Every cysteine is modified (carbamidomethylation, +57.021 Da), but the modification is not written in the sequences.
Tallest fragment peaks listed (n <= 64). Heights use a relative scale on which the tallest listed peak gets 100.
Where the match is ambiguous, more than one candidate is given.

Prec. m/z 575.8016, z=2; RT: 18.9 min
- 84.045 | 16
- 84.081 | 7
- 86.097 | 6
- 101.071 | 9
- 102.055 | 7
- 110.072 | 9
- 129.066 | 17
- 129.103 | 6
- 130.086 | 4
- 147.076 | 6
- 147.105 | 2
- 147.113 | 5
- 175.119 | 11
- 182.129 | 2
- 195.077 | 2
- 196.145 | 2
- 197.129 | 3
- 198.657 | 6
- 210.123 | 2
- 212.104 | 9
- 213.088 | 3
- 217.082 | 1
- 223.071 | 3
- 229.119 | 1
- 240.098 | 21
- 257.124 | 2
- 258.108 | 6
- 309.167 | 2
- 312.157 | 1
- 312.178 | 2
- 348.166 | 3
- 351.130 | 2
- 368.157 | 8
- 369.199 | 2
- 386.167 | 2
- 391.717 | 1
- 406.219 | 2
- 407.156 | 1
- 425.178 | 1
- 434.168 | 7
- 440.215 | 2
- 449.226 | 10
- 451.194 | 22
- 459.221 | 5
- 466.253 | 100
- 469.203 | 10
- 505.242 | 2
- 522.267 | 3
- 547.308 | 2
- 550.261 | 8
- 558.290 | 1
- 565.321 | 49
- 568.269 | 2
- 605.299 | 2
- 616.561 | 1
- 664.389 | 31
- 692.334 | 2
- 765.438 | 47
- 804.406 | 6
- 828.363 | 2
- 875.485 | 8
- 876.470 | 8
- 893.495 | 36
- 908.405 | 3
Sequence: EQQTVVPGHR
Match probability: 0.99
Not ruled out: nothing close
Elemental formula: C48H79N17O16 | Precursor mass error: -0.4 ppm | Backbone bonds with an ion: 8 of 9 | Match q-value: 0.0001 | Species: Schistosoma mansoni | Order not shown by the fragments: E1-Q2
Peak assignments:
y(1): 175.12
y(2): 312.18
y(3): 369.20
y(4): 466.25
y(5): 565.32
y(6): 664.39
y(7): 765.44
y(8): 893.50
b(2): 258.11
b(3): 386.17
y(4)-NH3: 449.23
y(8)-H2O: 875.49
y(8)-NH3: 876.47
b(2)-H2O: 240.10
b(3)-H2O: 368.16
b(4)-H2O: 469.20
b(5)-H2O: 568.27
a(1): 102.06
internal VP: 197.13
internal QQ: 257.12
imm. E-H2O: 84.05
imm. Q: 101.07
imm. H: 110.07

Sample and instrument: This one is from Schistosoma mansoni. enzyme=trypsin.